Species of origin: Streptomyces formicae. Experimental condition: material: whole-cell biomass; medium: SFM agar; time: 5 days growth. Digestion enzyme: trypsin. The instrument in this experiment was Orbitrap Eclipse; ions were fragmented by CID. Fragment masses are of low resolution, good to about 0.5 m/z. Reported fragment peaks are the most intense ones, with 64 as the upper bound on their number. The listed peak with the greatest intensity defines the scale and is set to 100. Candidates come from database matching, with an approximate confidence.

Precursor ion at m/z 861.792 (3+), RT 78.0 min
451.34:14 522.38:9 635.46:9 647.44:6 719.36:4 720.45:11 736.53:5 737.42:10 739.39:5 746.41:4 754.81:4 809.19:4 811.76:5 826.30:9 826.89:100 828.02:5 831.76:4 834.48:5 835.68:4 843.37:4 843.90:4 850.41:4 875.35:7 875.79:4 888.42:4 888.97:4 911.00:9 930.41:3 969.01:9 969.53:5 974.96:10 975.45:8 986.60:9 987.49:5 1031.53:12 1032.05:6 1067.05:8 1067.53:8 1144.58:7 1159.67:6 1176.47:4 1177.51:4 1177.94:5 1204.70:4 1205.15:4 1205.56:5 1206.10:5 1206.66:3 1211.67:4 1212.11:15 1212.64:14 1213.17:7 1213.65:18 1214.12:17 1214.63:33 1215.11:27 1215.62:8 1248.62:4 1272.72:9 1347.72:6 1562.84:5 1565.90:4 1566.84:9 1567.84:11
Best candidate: [TMTpro]-NNNPGEVDAAEALQAQLAK[TMTpro] and a sodium ion in place of a proton (+21.982 Da), position not fixed by the fragments [0.40]
Neutral mass: 2582.354 Da
Assignments:
m/z 451.34: y1
m/z 522.38: y2
m/z 635.46: y3
m/z 647.44: b3
m/z 719.36: b11++
m/z 720.45: y11++
m/z 754.81: b12++
m/z 834.48: y5
m/z 875.35: b14++
m/z 911.00: b15++
m/z 930.41: b6
m/z 969.01: y16++
m/z 974.96: b16++
m/z 1031.53: b17++
m/z 1067.05: b18++
m/z 1144.58: b8